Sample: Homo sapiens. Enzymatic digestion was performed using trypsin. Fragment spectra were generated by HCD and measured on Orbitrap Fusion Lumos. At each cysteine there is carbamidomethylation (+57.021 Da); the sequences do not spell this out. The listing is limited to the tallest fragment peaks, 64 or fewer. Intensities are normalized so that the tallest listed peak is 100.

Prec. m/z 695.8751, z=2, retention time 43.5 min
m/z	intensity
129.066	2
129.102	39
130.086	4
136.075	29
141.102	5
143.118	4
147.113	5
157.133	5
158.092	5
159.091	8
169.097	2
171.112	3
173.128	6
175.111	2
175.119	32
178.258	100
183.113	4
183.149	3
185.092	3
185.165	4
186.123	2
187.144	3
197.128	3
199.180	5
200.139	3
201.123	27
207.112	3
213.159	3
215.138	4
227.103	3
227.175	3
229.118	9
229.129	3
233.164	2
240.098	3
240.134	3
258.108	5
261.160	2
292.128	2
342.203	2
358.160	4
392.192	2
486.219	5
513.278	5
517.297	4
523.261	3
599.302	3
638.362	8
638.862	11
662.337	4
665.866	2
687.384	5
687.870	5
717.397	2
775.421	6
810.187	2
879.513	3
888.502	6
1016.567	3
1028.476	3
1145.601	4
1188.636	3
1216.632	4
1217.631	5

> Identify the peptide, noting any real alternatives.
DIEQIIRNYAR (0.99)

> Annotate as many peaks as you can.
175.119	y1+
136.075	imm Y
201.123	a2+
638.862	y10++ isotope
229.118	b2+
638.362	y10++
775.421	y6-NH3+
888.502	y7-NH3+
1217.631	b10+ isotope
158.092	y1-NH3+
486.219	b4+
1145.601	b9+
517.297	y8++
1216.632	b10+
358.160	b3+
662.337	y5-NH3+
523.261	y4+
1016.567	y8-NH3+
229.129	y2-NH3+
1188.636	a10+
599.302	b5+
392.192	y3-NH3+

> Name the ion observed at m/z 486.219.
At m/z 486.219 the ion is b4+, which denotes the first 4 residues (DIEQ), charge 1+.